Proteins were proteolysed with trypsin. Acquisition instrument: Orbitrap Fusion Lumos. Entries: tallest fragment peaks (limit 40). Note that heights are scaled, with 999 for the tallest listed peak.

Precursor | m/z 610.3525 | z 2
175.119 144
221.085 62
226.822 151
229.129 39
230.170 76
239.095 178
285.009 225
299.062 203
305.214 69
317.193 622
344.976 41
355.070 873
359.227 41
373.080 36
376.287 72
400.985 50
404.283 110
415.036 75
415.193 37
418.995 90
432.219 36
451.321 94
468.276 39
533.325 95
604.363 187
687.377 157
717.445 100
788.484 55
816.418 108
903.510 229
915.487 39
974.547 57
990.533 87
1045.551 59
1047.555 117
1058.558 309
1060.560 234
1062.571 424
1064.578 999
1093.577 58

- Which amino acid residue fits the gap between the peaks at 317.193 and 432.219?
  Gap of 115.026 observed, consistent with residue mass 115.027 for aspartate (D).

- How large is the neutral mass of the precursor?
  It is 1218.690 Da, since (m/z − 1.00728) × 2 gives that value.

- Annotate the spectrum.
  175.119: y(1) +R, 317.193: y(3) +AA, 432.219: y(4) +D, 687.377: y(7) +ALA, 816.418: y(8) +Q(+0.98), 404.283: b(1) +(+304.21)-V, 533.325: b(2) +Q(+0.98), 604.363: b(3) +A, 717.445: b(4) +L, 788.484: b(5) +A, 903.510: b(6) +D, 974.547: b(7) +A, 229.129: y(2)-17, 415.193: y(4)-17, 376.287: a(1), 305.214: tag ion

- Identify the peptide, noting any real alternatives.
  (+304.21)-VQ(+0.98)ALADAAR - confident